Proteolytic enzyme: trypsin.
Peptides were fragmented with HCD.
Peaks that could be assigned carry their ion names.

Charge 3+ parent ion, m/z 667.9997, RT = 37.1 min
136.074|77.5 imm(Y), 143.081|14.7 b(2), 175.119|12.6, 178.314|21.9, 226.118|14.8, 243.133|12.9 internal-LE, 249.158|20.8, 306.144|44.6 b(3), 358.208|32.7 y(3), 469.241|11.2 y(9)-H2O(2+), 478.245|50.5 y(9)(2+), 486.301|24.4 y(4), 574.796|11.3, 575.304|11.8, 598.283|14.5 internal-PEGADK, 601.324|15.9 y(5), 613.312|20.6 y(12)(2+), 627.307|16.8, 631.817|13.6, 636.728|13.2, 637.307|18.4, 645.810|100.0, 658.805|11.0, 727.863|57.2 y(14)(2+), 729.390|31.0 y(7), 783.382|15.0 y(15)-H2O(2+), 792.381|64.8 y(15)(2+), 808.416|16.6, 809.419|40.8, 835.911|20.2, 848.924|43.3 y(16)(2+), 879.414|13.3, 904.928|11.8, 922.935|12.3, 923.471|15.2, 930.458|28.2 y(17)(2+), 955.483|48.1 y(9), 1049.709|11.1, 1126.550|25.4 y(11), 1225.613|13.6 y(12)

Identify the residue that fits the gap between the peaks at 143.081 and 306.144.
It works out to 163.063, which fits tyrosine (Y) (residue mass 163.063).

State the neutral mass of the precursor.
Multiplying (m/z − 1.00728) by 3 gives a neutral mass of 2000.977 Da.

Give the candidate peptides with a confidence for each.
- AAYLETQVGNPEGADKPNK (0.99)

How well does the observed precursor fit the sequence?
The error is -1.5 ppm, given a calculated m/z of 668.0007.

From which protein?
fructose-bisphosphate aldolase (FGENESH: predicted gene_7.294, A0A0K3CGG0, Rhodotorula toruloides), residues 654 to 672 (shared; other genes: 2).

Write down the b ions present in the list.
b2 and b3.